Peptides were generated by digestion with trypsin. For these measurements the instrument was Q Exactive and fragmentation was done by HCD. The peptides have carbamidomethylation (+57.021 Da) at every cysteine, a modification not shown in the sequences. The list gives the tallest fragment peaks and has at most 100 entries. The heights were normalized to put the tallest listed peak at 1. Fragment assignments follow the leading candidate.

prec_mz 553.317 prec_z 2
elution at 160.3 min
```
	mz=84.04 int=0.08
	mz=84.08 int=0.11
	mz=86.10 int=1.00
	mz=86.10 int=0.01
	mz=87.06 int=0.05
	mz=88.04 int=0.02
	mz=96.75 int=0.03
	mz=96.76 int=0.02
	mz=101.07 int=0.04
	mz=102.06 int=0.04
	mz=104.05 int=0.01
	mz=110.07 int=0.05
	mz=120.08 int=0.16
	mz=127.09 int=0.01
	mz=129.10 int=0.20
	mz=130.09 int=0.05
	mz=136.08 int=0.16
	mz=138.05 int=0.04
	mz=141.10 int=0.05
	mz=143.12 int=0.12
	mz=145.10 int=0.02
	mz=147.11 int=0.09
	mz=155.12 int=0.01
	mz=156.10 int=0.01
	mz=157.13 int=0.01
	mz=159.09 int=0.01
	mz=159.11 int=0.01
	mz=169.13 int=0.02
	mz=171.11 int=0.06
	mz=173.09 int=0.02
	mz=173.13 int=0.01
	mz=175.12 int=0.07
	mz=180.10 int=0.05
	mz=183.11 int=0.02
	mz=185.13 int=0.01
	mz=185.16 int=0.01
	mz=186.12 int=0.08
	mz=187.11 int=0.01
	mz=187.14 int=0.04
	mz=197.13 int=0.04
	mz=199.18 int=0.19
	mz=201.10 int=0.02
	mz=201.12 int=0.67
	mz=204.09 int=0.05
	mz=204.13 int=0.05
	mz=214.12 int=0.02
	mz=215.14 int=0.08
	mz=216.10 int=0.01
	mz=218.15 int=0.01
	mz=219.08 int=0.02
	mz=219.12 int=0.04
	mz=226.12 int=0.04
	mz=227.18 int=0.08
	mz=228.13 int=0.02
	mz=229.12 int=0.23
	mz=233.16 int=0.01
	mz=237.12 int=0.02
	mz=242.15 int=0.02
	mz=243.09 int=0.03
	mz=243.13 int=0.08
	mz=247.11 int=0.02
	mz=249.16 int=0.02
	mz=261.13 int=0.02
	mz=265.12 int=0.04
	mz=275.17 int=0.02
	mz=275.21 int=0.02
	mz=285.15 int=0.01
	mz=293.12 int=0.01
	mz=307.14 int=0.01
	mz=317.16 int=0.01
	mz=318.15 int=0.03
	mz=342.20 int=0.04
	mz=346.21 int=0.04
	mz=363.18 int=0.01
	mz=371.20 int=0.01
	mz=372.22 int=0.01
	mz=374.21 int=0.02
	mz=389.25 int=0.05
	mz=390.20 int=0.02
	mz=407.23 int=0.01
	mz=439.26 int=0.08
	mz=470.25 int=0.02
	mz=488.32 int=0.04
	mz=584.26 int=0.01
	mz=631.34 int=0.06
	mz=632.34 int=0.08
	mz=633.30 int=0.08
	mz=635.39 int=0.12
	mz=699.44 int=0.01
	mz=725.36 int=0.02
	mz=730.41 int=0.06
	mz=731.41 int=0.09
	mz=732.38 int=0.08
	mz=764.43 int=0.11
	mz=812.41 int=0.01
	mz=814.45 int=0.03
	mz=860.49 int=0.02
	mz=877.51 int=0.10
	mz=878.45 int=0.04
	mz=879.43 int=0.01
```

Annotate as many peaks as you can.
147.11: y1 +K, 275.21: y2 +K, 389.25: y3 +N, 488.32: y4 +V, 635.39: y5 +F, 764.43: y6 +E, 877.51: y7 +L, 439.26: y7^2, 229.12: b2 +DI, 342.20: b3 +L, 129.10: y1-H2O, 130.09: y1-NH3, 372.22: y3-NH3, 860.49: y7-NH3, 88.04: a1, 201.12: a2, 186.12: VN-CO internal, 199.18: IL-CO internal, 214.12: VN internal, 227.18: IL internal, 390.20: LEF internal, 84.04: imm(E-H2O), 84.08: imm(K-NH3), 86.10: imm(L/I), 87.06: imm(N), 102.06: imm(E), 120.08: imm(F)

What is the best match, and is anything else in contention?
DILEFVNKK (prob. 99%)